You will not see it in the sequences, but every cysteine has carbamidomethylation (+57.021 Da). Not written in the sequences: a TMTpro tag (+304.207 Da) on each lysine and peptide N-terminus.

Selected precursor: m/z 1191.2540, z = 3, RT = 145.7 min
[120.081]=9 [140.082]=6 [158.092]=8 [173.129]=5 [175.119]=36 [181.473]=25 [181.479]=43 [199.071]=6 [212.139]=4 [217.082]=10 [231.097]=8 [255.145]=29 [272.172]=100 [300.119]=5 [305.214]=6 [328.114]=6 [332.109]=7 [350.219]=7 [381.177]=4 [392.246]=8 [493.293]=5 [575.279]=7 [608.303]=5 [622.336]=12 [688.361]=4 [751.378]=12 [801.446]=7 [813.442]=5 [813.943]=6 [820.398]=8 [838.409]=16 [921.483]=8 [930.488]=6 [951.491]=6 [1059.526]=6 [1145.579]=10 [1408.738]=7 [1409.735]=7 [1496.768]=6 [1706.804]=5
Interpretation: STEESLSEDAFTESELSPIREELLSSEPR
Confidence in the match: confident, 99%
Other contenders: none found
PTMs: only the fixed ones
Error: +0.5 ppm
Explained intensity: 75%
Protein match: Oxidation resistance protein 1 (Oxr1, Q4KMM3)
Location: 330-358
Organism: Mus musculus
Order not fixed by the main ion series: S7-D9, A10-E13, S14-E15, L16-R20, S25-E27
Fragment ions: 120.081 is F immonium; 158.092 is y1-NH3; 175.119 is y1; 199.071 is ES-H2O internal; 217.082 is ES internal; 231.097 is TE internal; 255.145 is y2-NH3; 272.172 is y2; 305.214 is whole tag; 332.109 is SED internal; 392.246 is b1; 493.293 is b2; 575.279 is y5; 622.336 is b3; 688.361 is y6; 751.378 is b4; 801.446 is y7; 813.442 is y14^2; 813.943 is y14^2 iso1; 820.398 is b5-H2O; 838.409 is b5; 921.483 is y16^2; 930.488 is y8; 951.491 is b6; 1059.526 is y9; 1145.579 is y20^2; 1408.738 is y12-NH3; 1409.735 is y12-NH3 iso1

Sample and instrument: The study's record names Homo sapiens and Mus musculus. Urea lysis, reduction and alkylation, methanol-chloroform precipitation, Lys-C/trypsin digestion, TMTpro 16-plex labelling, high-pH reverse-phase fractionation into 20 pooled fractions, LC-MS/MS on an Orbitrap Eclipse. The sample: run type: fraction series; material: hippocampus; tmt channels: wild type and Crbn knockout mice (4 each); fraction: 10. Digested with trypsin. Instrument: Orbitrap Eclipse (fragmentation by HCD).